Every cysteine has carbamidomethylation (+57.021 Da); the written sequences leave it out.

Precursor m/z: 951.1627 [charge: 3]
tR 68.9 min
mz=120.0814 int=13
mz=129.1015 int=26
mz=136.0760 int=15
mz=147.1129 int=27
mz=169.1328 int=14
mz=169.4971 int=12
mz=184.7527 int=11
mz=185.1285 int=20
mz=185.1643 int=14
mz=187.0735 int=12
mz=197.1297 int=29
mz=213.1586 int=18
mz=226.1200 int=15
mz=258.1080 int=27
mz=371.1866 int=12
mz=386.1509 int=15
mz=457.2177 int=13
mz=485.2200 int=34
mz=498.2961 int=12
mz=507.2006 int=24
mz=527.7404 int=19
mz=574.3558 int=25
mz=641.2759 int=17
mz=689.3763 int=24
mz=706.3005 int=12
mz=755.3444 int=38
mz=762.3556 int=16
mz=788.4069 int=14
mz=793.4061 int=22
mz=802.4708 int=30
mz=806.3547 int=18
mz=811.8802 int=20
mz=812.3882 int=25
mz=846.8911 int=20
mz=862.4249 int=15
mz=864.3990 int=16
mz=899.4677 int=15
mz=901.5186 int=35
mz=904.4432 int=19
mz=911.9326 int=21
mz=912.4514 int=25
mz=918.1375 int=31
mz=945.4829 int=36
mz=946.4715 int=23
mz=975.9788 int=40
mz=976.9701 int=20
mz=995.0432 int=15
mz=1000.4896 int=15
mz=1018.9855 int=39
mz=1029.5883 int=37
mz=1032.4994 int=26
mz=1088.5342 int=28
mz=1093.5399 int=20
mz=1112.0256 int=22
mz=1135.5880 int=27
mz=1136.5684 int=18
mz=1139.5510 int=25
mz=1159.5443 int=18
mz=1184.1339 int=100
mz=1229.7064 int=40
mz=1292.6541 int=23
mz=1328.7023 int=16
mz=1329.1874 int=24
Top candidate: VPAGCPGPQPAPTQELSLQVLDLQSVK and a sodium ion in place of a proton (+21.982 Da), position not fixed by the fragments
Match confidence: strong, 90%
Organism: Homo sapiens
Neutral mass: 2850.466 Da
Explained peaks: 129.1015 (y1-H2O), 147.1129 (y1), 169.1328 (a2), 197.1297 (b2), 226.1200 (internal PAG), 386.1509 (internal PAGC), 485.2200 (b5), 574.3558 (y5), 689.3763 (y6), 802.4708 (y7), 864.3990 (b9), 901.5186 (y8), 918.1375 (y26^3), 945.4829 (precursor-NH3^3), 1029.5883 (y9), 1032.4994 (b11), 1135.5880 (y21^2), 1184.1339 (y22^2), 1229.7064 (y11), 1292.6541 (y24^2)

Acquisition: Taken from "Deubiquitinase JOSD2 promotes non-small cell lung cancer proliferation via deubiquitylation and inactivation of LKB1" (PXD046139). The sample derives from Homo sapiens. Recorded for this sample: material: cell lysate affinity pull-down. Digestion protease: trypsin. Measured on Q Exactive Plus (HCD).